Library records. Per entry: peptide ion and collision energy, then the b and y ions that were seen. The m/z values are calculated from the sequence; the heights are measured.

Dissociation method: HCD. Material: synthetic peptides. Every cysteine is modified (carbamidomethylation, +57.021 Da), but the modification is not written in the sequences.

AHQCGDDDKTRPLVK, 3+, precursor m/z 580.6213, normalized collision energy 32
147.113 Th / 21.7 (y1),
209.103 Th / 100.0 (b2),
246.181 Th / 7.2 (y2),
249.100 Th / 2.1 (b4^2),
337.162 Th / 24.7 (b3),
357.237 Th / 2.1 (y6^2),
421.285 Th / 17.5 (y7^2),
456.318 Th / 7.2 (y4),
478.798 Th / 34.0 (y8^2),
497.193 Th / 3.1 (b4),
536.311 Th / 16.5 (y9^2),
593.825 Th / 3.1 (y10^2),
612.419 Th / 5.2 (y5),
622.336 Th / 10.3 (y11^2),
642.773 Th / 5.2 (b11^2),
669.241 Th / 5.2 (b6),
702.351 Th / 53.6 (y12^2),
713.467 Th / 16.5 (y6),
747.841 Th / 21.7 (b13^2),
766.380 Th / 57.7 (y13^2),
784.268 Th / 11.3 (b7),
797.376 Th / 22.7 (b14^2),
841.562 Th / 5.2 (y7),
899.295 Th / 7.2 (b8),
956.589 Th / 4.1 (y8),
1071.616 Th / 3.1 (y9),
1243.664 Th / 4.1 (y11)

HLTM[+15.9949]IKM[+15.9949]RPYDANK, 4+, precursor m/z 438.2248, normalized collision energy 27
147.113 Th / 80.0 (y1),
251.150 Th / 80.0 (b2),
332.193 Th / 40.0 (y3),
432.222 Th / 20.0 (y7^2),
435.227 Th / 40.0 (b10^3),
473.569 Th / 100.0 (b11^3),
497.248 Th / 60.0 (b12^3),
499.233 Th / 40.0 (b4),
500.583 Th / 60.0 (y12^3),
505.740 Th / 60.0 (y8^2),
535.262 Th / 80.0 (b13^3),
538.278 Th / 100.0 (y13^3),
569.787 Th / 40.0 (y9^2),
612.317 Th / 20.0 (b5),
745.368 Th / 40.0 (b12^2)

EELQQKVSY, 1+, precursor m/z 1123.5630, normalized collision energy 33
259.092 Th / 46.0 (b2),
269.113 Th / 6.0 (y2),
372.177 Th / 25.0 (b3),
496.277 Th / 47.0 (y4),
500.235 Th / 43.0 (b4),
624.335 Th / 16.0 (y5),
628.294 Th / 41.0 (b5),
752.394 Th / 5.0 (y6),
756.389 Th / 16.0 (b6),
855.457 Th / 100.0 (b7),
865.478 Th / 4.0 (y7),
942.489 Th / 28.0 (b8)

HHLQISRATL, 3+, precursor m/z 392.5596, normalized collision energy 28
132.102 Th / 15.0 (y1),
138.066 Th / 4.0 (b2^2),
194.608 Th / 3.0 (b3^2),
233.150 Th / 3.0 (y2),
258.638 Th / 31.0 (b4^2),
275.125 Th / 69.0 (b2),
315.180 Th / 3.0 (b5^2),
388.209 Th / 21.0 (b3),
436.746 Th / 6.0 (b7^2),
460.288 Th / 7.0 (y4),
472.265 Th / 6.0 (b8^2),
516.268 Th / 31.0 (b4),
519.806 Th / 2.0 (y9^2),
522.789 Th / 12.0 (b9^2),
547.320 Th / 100.0 (y5),
629.352 Th / 2.0 (b5),
660.404 Th / 67.0 (y6),
788.462 Th / 6.0 (y7)